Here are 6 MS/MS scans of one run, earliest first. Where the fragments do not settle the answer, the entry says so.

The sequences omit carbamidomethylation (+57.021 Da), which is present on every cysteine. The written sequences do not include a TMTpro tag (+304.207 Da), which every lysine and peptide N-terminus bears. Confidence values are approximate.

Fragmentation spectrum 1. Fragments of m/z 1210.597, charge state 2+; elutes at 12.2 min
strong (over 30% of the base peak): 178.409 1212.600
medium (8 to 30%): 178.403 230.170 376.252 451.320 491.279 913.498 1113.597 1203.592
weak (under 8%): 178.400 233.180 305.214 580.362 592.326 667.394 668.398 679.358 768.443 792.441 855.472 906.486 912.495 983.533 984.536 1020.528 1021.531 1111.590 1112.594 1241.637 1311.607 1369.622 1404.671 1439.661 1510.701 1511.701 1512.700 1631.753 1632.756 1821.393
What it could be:
1. ADTSLNNCEGAAGSTSEK [near certain, 99%]
Peak annotations:
305.214,whole tag
376.252,b1
451.320,y1
491.279,b2
580.362,y2
592.326,b3
667.394,y3
679.358,b4
768.443,y4
792.441,b5
855.472,y5
906.486,b6
912.495,y6
983.533,y7
1020.528,b7
1111.590,y9

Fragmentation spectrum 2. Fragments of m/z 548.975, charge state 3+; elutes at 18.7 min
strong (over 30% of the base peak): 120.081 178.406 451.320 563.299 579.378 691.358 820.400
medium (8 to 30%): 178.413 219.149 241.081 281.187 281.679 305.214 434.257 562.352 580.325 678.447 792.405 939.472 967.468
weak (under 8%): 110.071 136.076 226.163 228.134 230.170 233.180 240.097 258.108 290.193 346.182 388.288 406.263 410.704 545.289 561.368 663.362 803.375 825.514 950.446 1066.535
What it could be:
1. EEQEFVQK [near certain, 99%]
Peak annotations:
120.081,Imm-F
226.163,y1++
228.134,VQ internal
240.097,EQ-H2O internal
258.108,EQ internal
281.679,y2-NH3++
290.193,y2++
305.214,whole tag
406.263,a1
434.257,b1
451.320,y1
545.289,b2-H2O
561.368,y2-H2O
562.352,y2-NH3
563.299,b2
579.378,y2
663.362,a3
678.447,y3
691.358,b3
792.405,a4
803.375,b4-NH3
820.400,b4
825.514,y4
939.472,a5
950.446,b5-NH3
967.468,b5
1066.535,b6

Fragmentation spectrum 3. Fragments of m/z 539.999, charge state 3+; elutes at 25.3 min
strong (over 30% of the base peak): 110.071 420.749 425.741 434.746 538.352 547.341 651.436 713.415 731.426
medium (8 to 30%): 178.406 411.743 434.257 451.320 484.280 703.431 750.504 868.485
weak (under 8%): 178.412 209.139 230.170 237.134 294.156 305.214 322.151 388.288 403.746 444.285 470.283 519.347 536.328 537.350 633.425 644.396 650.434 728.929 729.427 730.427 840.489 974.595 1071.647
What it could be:
1. EIPSHVLSK [near certain, 99%]
Peak annotations:
110.071,Imm-H
209.139,HV-CO internal
237.134,HV internal
305.214,whole tag
322.151,PSH internal
425.741,b5-H2O++
434.257,b1
434.746,b5++
444.285,y5++
451.320,y1
484.280,b6++
519.347,a2
536.328,y7++
538.352,y2
547.341,b2
633.425,y3-H2O
644.396,b3
651.436,y3
703.431,a4
713.415,b4-H2O
731.426,b4
750.504,y4
840.489,a5
868.485,b5
974.595,y6
1071.647,y7

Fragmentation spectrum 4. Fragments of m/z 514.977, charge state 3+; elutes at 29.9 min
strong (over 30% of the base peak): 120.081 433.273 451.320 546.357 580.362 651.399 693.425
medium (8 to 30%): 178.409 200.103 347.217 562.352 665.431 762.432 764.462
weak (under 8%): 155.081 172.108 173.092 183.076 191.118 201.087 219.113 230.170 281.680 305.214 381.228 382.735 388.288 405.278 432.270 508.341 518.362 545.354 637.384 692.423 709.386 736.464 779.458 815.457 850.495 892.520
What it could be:
1. QLFAQAEK [near certain, 99%]
Peak annotations:
120.081,Imm-F
172.108,AQ-CO internal
173.092,AE-CO internal
183.076,AE-H2O internal
191.118,FA-CO internal
200.103,AQ internal
201.087,AE internal
219.113,FA internal
281.680,y2-H2O++
305.214,whole tag
381.228,y4-H2O++
405.278,a1
433.273,b1
451.320,y1
518.362,a2
546.357,b2
562.352,y2-H2O
580.362,y2
651.399,y3
665.431,a3
693.425,b3
736.464,a4
762.432,y4-NH3
764.462,b4
779.458,y4
850.495,y5
892.520,b5

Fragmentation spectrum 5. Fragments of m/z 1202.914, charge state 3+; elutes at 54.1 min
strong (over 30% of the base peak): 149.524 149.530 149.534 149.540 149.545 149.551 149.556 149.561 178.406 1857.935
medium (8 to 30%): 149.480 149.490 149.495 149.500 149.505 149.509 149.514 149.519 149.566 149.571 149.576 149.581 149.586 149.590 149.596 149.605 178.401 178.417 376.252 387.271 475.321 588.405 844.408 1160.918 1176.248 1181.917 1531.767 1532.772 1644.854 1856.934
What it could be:
1. AVLASM[Oxidation]DNENM[Oxidation]HTPDIGGQGTTSEAIQDVIR [toss-up, 60%]
Peak annotations:
376.252,b1
387.271,y3
475.321,b2
588.405,b3
1531.767,y15
1532.772,y15 isotope
1644.854,y16
1856.934,y18
1857.935,y18 isotope

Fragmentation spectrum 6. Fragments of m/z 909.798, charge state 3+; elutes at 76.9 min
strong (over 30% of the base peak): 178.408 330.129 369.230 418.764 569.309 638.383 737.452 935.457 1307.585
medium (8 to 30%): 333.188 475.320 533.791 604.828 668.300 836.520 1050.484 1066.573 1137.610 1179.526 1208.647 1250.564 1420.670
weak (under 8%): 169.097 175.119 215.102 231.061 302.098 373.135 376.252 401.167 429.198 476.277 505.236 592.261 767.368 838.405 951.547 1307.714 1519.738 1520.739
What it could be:
1. AVYVVDDAAVLGAEDPAVYGDSAR [near certain, 99%]
Peak annotations:
169.097,PA internal
175.119,y1
215.102,VD internal
231.061,DD internal
302.098,DDA internal
330.129,VDD internal
333.188,y3
373.135,DDAA internal
376.252,b1
401.167,VDDA internal
429.198,VVDD internal
475.320,b2
505.236,y5
638.383,b3
668.300,y6
737.452,b4
767.368,y7
836.520,b5
838.405,y8
935.457,y9
951.547,b6
1050.484,y10
1066.573,b7
1137.610,b8
1179.526,y11
1208.647,b9
1250.564,y12
1307.585,y13
1307.714,b10
1420.670,y14
1519.738,y15
1520.739,y15 isotope

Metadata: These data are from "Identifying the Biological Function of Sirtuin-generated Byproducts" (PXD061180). The sample was taken from Homo sapiens. HCT116 NP-40 lysates treated 30 min with 1 mM metabolite or water, heated 48-58 °C, soluble fraction pooled, SP3 trypsin/LysC digestion, TMTpro labelling, basic RP fractionation (12 fractions), nanoLC-MS/MS on Orbitrap Fusion Lumos, HCD MS2. Recorded for this sample: strain: HCT116; material: cell lysate; extract: soluble fraction after 48-58 °C heat gradient; multiplexed treatments: water control, O-acetyl-ADP-ribose, ADP-ribose, nicotinamide, NAD, AMP (1 mM each). Cleaved with trypsin. Instrument: Orbitrap Fusion Lumos; fragmentation: HCD.